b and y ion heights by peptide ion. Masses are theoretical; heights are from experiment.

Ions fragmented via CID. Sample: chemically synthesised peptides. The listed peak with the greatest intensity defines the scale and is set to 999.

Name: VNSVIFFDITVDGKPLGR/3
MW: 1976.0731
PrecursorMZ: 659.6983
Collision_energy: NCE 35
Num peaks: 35
214.119 58 b2
221.642 1 y4++
232.140 2 y2
301.151 36 b3
314.200 12 y6++
345.224 2 y3
371.714 7 y7++
400.219 30 b4
421.248 10 y8++
442.277 30 y4
471.772 15 y9++
513.303 44 b5
528.314 32 y10++
570.372 5 y5
585.828 53 y11++
627.394 40 y6
659.362 8 y12++
660.372 2 b6
732.896 606 y13++
742.421 28 y7
768.409 14 b14++
789.438 999 y14++
807.440 5 b7
838.972 298 y15++
841.489 18 y8
922.467 26 b8
939.510 97 y17++
942.537 8 y9
1035.551 19 b9
1055.621 3 y10
1136.599 1 b10
1170.648 1 y11
1235.667 1 b11
1350.694 1 b12
1464.785 1 y13

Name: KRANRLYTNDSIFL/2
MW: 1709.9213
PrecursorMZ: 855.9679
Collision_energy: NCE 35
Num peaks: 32
279.170 10 y2
285.203 12 b2
356.240 14 b3
392.254 1 y3
451.770 14 b7++
470.283 14 b4
479.286 8 y4
502.293 9 b8++
559.315 71 b9++
616.828 999 b10++
621.330 15 y10++
626.385 55 b5
660.344 50 b11++
678.351 13 y11++
708.356 72 y6
716.886 77 b12++
739.469 14 b6
790.421 281 b13++
791.920 98 y13++
809.404 10 y7
902.532 11 b7
972.467 6 y8
1003.580 3 b8
1085.551 6 y9
1117.623 6 b9
1232.649 14 b10
1241.652 12 y10
1319.682 1 b11
1355.695 10 y11
1426.733 45 y12
1432.766 3 b12
1582.834 2 y13

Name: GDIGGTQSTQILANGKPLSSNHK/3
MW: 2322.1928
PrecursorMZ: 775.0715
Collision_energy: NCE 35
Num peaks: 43
243.127 5 y4++
284.172 56 y2
286.140 15 b3
286.643 15 y5++
343.161 63 b4
343.185 63 y6++
398.215 12 y3
400.183 63 b5
484.270 148 y9++
485.247 26 y4
501.230 82 b6
541.291 116 y10++
572.279 139 y5
629.289 165 b7
633.352 121 y12++
685.363 161 y6
689.894 95 y13++
716.321 144 b8
753.923 142 y14++
782.416 74 y7
804.447 197 y15++
817.369 44 b9
847.963 440 y16++
876.468 25 b18++
910.510 16 y8
911.992 311 y17++
919.984 14 b19++
945.427 20 b10
962.516 269 y18++
963.500 90 b20++
967.532 103 y9
991.027 480 y19++
1019.537 999 y20++
1020.521 345 b21++
1058.511 61 b11
1081.575 9 y10
1133.593 17 y22++
1152.612 29 y11
1171.595 43 b12
1242.632 29 b13
1265.696 8 y12
1356.675 3 b14
1413.697 4 b15

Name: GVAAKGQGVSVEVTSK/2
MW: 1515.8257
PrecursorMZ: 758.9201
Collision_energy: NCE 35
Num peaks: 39
228.134 40 b3
234.145 22 y2
299.171 85 b4
335.188 82 b8++
335.193 82 y3
427.266 36 b5
428.238 9 b10++
434.261 84 y4
453.251 11 y9++
477.772 5 b11++
484.288 56 b6
517.280 5 y10++
542.293 19 b12++
563.304 100 y5
591.828 8 b13++
609.838 230 y12++
612.346 133 b7
642.351 19 b14++
645.357 221 y13++
662.372 56 y6
669.368 30 b8
680.875 272 y14++
685.867 16 b15++
730.409 36 y15++
749.404 422 y7
768.436 57 b9
848.472 62 y8
855.468 28 b10
905.494 305 y9
954.537 65 b11
1033.552 99 y10
1083.579 105 b12
1090.574 999 y11
1182.648 130 b13
1218.669 139 y12
1283.695 62 b14
1289.706 35 y13
1360.743 17 y14
1370.727 26 b15

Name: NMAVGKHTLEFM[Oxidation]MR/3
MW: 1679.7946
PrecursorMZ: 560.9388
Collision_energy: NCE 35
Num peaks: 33
175.119 18 y1
227.101 11 y3++
246.091 174 b2
301.160 45 b6++
306.159 10 y2
317.128 146 b3
365.157 7 y5++
369.689 14 b7++
416.196 43 b4
420.213 225 b8++
453.195 19 y3
472.222 35 y7++
473.218 40 b5
476.755 64 b9++
540.752 123 y8++
600.263 79 y4
601.313 46 b6
604.799 22 y9++
633.310 285 y10++
682.844 408 y11++
688.328 29 b12++
718.363 999 y12++
729.306 119 y5
738.372 16 b7
753.849 23 b13++
783.883 39 y13++
839.419 5 b8
842.390 50 y6
943.438 28 y7
952.503 4 b9
1080.496 32 y8
1081.546 12 b10
1208.591 1 y9

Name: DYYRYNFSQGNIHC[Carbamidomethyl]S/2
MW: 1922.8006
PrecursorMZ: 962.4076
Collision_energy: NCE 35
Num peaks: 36
279.098 6 b2
403.139 218 y3
408.177 4 y7++
442.161 10 b3
511.722 8 b7++
516.224 62 y4
525.227 20 y9++
555.238 12 b8++
582.249 32 y10++
598.262 93 b4
619.267 31 b9++
630.266 37 y5
647.778 18 b10++
687.288 198 y6
704.799 28 b11++
741.831 67 y12++
761.325 188 b5
761.341 188 b12++
823.362 117 y13++
829.871 999 b13++
875.368 206 b6
902.378 309 y8
904.894 769 y14++
909.886 964 b14++
1022.437 346 b7
1049.447 115 y9
1109.469 163 b8
1163.490 63 y10
1237.527 293 b9
1294.549 71 b10
1326.553 78 y11
1408.592 226 b11
1482.654 16 y12
1521.676 710 b12
1645.718 4 y13
1658.735 89 b13

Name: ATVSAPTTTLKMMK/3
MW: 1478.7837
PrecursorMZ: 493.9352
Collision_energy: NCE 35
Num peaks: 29
147.113 2 y1
173.092 63 b2
205.101 1 y3++
269.148 1 y4++
272.160 5 b3
278.153 2 y2
359.193 24 b4
376.214 4 y6++
409.194 12 y3
426.738 15 y7++
430.230 23 b5
477.262 12 y8++
525.788 104 y9++
527.282 16 b6
536.306 3 b11++
537.289 8 y4
561.307 102 y10++
604.823 574 y11++
628.330 7 b7
650.373 4 y5
654.357 999 y12++
667.346 14 b13++
704.881 32 y13++
729.378 1 b8
751.420 1 y6
830.425 2 b9
852.468 1 y7
943.509 1 b10
1050.569 1 y9

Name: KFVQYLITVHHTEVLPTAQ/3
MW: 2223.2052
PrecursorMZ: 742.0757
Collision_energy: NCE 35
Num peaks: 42
218.114 11 y2
252.152 13 b4++
276.171 3 b2
319.161 4 y3
375.239 1 b3
390.226 1 b6++
416.214 176 y4
446.768 2 b7++
497.292 4 b8++
498.261 3 y9++
503.298 1 b4
529.298 39 y5
615.356 6 b10++
628.366 7 y6
666.361 5 b5
723.391 17 y13++
757.409 2 y7
779.445 7 b6
798.930 22 b13++
848.464 174 b14++
858.457 3 y8
861.465 6 y15++
892.529 18 b7
905.007 999 b15++
925.494 6 y16++
953.533 28 b16++
975.028 7 y17++
993.577 5 b8
995.516 82 y9
1004.057 167 b17++
1039.575 575 b18++
1048.562 50 y18++
1092.645 7 b9
1132.575 2 y10
1229.704 3 b10
1231.643 3 y11
1332.691 1 y12
1366.763 1 b11
1467.811 1 b12
1596.853 1 b13
1695.922 1 b14
1809.006 1 b15

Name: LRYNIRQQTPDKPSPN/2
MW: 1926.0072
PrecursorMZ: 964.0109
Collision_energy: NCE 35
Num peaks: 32
270.192 4 b2
317.146 11 y3
414.198 18 y4
428.214 10 y8++
433.256 2 b3
542.293 445 y5
547.299 22 b4
587.328 7 b9++
634.323 2 y11++
657.320 19 y6
660.383 17 b5
693.368 999 b11++
747.887 4 y13++
754.373 34 y7
757.415 120 b12++
805.942 4 b13++
816.484 31 b6
829.418 3 y14++
849.458 35 b14++
855.421 18 y8
897.984 18 b15++
907.469 105 y15++
944.542 5 b7
1072.601 19 b8
1111.538 3 y10
1173.649 5 b9
1267.639 7 y11
1270.702 5 b10
1380.723 2 y12
1385.728 529 b11
1494.766 2 y13
1657.829 12 y14

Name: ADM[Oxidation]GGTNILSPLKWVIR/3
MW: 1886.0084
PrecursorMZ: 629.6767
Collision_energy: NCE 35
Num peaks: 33
187.071 9 b2
287.179 6 y4++
288.203 13 y2
334.107 50 b3
351.227 7 y5++
387.271 17 y3
391.128 15 b4
448.150 13 b5
456.295 59 y7++
499.811 204 y8++
549.197 28 b6
556.353 126 y9++
573.351 93 y4
663.240 6 b7
669.916 111 y11++
701.446 20 y5
720.440 110 y12++
748.951 302 y13++
750.879 28 b14++
776.324 28 b8
777.462 999 y14++
814.530 206 y6
850.979 317 y15++
889.408 21 b9
908.493 21 y16++
911.583 15 y7
976.440 5 b10
998.615 20 y8
1073.493 2 b11
1111.699 12 y9
1186.577 3 b12
1314.672 2 b13
1496.895 1 y13

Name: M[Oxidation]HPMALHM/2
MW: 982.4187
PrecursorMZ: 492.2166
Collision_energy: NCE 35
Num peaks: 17
150.058 34 y1
257.101 27 b4++
285.102 348 b2
287.117 116 y2
349.162 5 b6++
350.169 9 y6++
382.154 23 b3
400.201 38 y3
417.691 833 b7++
471.238 61 y4
513.195 20 b4
584.232 34 b5
602.279 35 y5
697.316 267 b6
699.332 999 y6
834.375 150 b7
836.391 17 y7

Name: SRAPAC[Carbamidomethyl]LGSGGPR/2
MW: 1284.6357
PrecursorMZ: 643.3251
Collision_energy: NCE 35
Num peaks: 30
244.140 288 b2
272.172 39 y2
315.178 182 b3
322.153 11 b6++
322.180 11 y7++
329.193 103 y3
386.215 86 y4
402.195 19 y8++
407.205 9 b8++
412.230 21 b4
473.247 113 y5
479.232 11 b10++
483.267 111 b5
486.240 296 y10++
507.743 22 b11++
521.759 171 y11++
530.268 400 y6
556.269 28 b12++
599.809 102 y12++
643.298 3 b6
756.382 181 b7
803.383 308 y8
813.404 110 b8
874.420 149 y9
900.436 142 b9
957.457 165 b10
971.473 999 y10
1014.479 347 b11
1042.510 819 y11
1111.531 82 b12